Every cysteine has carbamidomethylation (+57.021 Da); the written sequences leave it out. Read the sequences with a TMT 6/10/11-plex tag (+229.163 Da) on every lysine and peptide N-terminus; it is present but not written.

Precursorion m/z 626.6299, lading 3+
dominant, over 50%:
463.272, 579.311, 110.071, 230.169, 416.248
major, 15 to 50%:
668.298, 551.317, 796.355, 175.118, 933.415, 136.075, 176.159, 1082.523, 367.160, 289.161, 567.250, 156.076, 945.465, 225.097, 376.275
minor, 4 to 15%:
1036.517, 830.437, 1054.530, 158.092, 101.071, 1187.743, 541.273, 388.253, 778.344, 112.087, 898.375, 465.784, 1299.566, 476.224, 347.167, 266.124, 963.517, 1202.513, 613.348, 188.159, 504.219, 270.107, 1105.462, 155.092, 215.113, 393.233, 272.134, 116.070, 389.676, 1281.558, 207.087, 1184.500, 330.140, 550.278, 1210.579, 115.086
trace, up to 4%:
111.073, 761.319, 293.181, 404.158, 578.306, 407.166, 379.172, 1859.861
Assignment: WYPPGN(deam)HQTGYDGR
Probability correct: 99%
Modifications: deamidation on N6
Formula: C82[13C]4H117N22[15N]O25
Error: -0.9 ppm
Explained intensity: 69%
Backbone bonds with an ion: 11 of 13
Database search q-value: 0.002
Protein's organism: Nematostella vectensis
Observed mass: 1876.868 Da
Order taken from the database: G10-Y11, D12-G13
Annotated peaks: y1 at 175.118, y3 at 347.167, y5 at 567.250, y6 at 668.298, y7 at 796.355, y8 at 933.415, y10 at 1105.462, y11 at 1202.513, y12 at 1299.566, b1 at 416.248, b2 at 579.311, b5 at 830.437, b6 at 945.465, b7 at 1082.523, b8 at 1210.579, y1-NH3 at 158.092, y2-NH3 at 215.113, y3-NH3 at 330.140, y7-H2O at 778.344, y7-H2O^2 at 389.676, y11-H2O at 1184.500, y12-H2O at 1281.558, a1 at 388.253, a2 at 551.317, a7 at 1054.530, int(HQ) at 266.124, int(PGN(deam)) at 270.107, int(PPGN(deam)) at 367.160, int(PGN(deam)H) at 407.166, int(PPGN(deam)H) at 504.219, imm Q at 101.071, imm H at 110.071, imm R-NH3 at 112.087, imm Y at 136.075, cleaved tag at 230.169, imm H+i at 111.073

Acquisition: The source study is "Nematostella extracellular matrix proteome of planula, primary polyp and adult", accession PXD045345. Sample origin: Nematostella vectensis. Sample conditions: material: decellularized mesoglea (extracellular matrix). The digesting enzyme was trypsin. Run on Q Exactive.